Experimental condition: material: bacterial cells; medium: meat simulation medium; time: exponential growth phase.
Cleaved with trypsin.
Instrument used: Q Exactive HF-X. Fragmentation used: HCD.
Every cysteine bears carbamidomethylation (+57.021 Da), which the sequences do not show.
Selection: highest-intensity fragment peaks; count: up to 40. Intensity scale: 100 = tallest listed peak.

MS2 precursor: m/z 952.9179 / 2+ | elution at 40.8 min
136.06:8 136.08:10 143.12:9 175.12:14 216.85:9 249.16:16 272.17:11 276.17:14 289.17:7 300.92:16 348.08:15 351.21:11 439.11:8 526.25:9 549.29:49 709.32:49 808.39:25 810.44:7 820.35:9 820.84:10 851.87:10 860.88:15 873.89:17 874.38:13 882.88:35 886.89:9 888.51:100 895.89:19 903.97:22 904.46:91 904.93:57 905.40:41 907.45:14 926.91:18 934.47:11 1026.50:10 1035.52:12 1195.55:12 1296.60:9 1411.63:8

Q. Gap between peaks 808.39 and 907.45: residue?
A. Subtraction gives 99.06, which matches the residue mass of valine (V) (99.07).

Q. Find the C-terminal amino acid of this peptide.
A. Arginine (R)

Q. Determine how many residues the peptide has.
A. 15 residues.

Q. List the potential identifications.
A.
  LYGCDTCQVVCPYNR | almost certain

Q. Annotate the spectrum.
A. 136.08 [imm(Y)], 175.12 [y1], 249.16 [a2], 289.17 [y2], 549.29 [y4], 709.32 [y5], 808.39 [y6], 907.45 [y7], 1035.52 [y8], 1195.55 [y9], 1296.60 [y10], 1411.63 [y11]

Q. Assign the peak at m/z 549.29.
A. The annotation at m/z 549.29 is y4, which stands for the last 4 residues (PYNR), charge 1+.

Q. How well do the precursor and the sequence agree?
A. Since the calculated m/z is 952.9080, the error works out to +10.3 ppm.

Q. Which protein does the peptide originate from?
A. Epoxyqueuosine reductase (queG, A0A1D2KBD5, Brochothrix thermosphacta), residues 237 to 251.